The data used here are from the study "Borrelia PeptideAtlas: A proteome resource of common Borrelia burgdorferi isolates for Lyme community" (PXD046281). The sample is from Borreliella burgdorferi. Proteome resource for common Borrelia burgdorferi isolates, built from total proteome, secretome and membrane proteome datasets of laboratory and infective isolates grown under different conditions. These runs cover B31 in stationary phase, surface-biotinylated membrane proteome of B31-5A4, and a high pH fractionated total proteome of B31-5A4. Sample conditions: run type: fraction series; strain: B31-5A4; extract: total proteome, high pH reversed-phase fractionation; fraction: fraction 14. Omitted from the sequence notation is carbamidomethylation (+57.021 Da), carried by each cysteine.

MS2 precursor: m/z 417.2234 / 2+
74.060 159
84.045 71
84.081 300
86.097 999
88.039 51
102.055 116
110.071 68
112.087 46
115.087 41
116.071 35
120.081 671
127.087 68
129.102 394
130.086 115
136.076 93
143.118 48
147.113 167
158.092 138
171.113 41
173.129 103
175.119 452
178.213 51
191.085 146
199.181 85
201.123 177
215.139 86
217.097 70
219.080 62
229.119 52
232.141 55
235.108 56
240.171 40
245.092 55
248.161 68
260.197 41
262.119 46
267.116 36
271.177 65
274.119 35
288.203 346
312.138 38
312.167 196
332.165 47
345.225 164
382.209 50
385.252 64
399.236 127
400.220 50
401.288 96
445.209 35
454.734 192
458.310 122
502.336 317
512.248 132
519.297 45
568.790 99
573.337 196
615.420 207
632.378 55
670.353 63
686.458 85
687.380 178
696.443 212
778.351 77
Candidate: unknown